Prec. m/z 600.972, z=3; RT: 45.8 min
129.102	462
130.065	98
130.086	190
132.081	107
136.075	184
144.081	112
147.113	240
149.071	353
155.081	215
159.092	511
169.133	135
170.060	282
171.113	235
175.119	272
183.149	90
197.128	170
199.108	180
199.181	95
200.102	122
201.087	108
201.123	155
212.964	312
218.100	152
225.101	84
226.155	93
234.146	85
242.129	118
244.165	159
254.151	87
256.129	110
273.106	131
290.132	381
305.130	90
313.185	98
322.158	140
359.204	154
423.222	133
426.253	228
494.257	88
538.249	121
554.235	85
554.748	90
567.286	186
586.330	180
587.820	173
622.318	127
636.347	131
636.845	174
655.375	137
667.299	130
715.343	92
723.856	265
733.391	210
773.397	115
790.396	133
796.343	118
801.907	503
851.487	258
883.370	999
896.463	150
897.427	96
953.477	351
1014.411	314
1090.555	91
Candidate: TPGVIENHGYFLNPSR
Estimated confidence: near certain, 99%
Other possibilities: -
Modified residues: none; Calculated mass: 1799.8955 Da; Explained intensity: 28%; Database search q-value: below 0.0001; Protein's organism: Bos taurus
Fragment matches: y(14)++ 801.91, y(8)+ 953.48, y(1)+ 175.12, y(12)++ 723.86, a(2)+ 171.11, y(6)+ 733.39, y(15)+++ 567.29, imm(Y) 136.08, b(2)+ 199.11, y(5)+ 586.33, y(3)+ 359.20, y(7)+ 896.46, y(13)++ 773.40, b(3)+ 256.13, y(12)-NH3++ 715.34, y(9)+ 1090.56, PGV internal 254.15
Another precursor seems to contribute: WMSEEDFEK [z=2] - y(1)+ 147.11, y(3)+ 423.22, y(4)+ 538.25, y(7)+ 883.37, y(8)+ 1014.41

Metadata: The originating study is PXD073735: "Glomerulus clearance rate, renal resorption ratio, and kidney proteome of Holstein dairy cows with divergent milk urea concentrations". Species sampled: Bos taurus. Recorded for this sample: strain: German Holstein; material: kidney cortex and medulla; medium: total mixed ration, 15% crude protein. Digestion: trypsin. Acquisition instrument: Q Exactive HF.